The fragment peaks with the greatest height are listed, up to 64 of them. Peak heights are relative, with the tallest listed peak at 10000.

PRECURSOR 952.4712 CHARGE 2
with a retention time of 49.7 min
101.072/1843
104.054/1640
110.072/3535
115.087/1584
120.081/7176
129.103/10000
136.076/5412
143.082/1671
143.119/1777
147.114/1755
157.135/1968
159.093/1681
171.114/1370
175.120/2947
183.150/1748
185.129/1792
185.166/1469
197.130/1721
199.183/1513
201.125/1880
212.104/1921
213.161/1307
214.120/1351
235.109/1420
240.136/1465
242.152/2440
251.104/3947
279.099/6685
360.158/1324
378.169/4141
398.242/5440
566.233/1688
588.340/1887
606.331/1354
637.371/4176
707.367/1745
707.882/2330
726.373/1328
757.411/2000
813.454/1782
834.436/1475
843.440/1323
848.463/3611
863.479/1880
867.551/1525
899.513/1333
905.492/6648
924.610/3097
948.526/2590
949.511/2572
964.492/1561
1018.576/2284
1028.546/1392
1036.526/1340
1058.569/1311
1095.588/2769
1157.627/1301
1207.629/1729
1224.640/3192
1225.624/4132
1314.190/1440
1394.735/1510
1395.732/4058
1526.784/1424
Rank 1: DYVMGIEFFDVN(deam)GGLVK (probable, 85%)
Modified residues: deamidation on N12 | Chemical formula: C88H130N18O27S | Calculated monoisotopic mass: 1902.9074 Da | Error: +10.8 ppm | Intensity explained: 36% | Backbone bonds with an ion: 8 of 16 | From protein: Glycolate oxidase, subunit GlcD (glcD, Q726S9) | Residues: 163-179 | Species: Nitratidesulfovibrio vulgaris
Interpreted peaks: {"147.114": "y1 +K", "588.340": "y6", "949.511": "y9 +FDV", "1225.624": "y11 +EF", "1395.732": "y13 +GI", "1526.784": "y14 +M", "279.099": "b2 +DY", "378.169": "b3 +V", "566.233": "b5 +MG", "129.103": "y1-H2O", "360.158": "b3-H2O", "251.104": "a2", "104.054": "M immonium", "120.081": "F immonium", "136.076": "Y immonium"}

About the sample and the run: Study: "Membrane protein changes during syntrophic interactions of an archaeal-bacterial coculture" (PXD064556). The study covers Nitratidesulfovibrio vulgaris str. Hildenborough and Methanococcus maripaludis S2. The digestion used trypsin. Instrument and fragmentation method: Orbitrap Exploris 480, HCD.